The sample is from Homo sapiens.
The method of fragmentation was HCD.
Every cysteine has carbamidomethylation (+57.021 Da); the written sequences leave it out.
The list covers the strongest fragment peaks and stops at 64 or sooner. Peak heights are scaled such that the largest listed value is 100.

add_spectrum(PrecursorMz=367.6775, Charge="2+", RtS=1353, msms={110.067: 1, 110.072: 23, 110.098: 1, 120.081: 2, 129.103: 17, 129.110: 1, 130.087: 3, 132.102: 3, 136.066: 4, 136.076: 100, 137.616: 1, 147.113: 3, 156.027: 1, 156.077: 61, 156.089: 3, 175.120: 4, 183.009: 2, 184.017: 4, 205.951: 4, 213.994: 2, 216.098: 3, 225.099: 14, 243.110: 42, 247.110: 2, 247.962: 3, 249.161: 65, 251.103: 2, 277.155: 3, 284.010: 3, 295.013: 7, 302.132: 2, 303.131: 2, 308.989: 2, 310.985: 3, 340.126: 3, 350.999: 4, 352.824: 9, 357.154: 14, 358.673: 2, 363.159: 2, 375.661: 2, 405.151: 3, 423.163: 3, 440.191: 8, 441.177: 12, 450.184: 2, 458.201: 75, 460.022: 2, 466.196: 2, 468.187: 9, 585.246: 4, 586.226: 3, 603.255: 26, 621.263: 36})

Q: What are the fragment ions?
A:
156.077	y1 +H
243.110	y2 +S
357.154	y3 +N
458.201	y4 +T
621.263	y5 +Y
277.155	b2 +LY
225.099	y2-H2O
340.126	y3-NH3
440.191	y4-H2O
441.177	y4-NH3
603.255	y5-H2O
302.132	y5-H2O(2+)
249.161	a2
358.673	parent-H2O(2+)
216.098	int(TN)
303.131	int(TNS)
466.196	int(YTNS)
110.072	imm(H)
136.076	imm(Y)

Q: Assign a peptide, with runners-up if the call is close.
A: LYTNSH
Certainty: very strong

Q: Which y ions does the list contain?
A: y1, y2, y3, y4 and y5.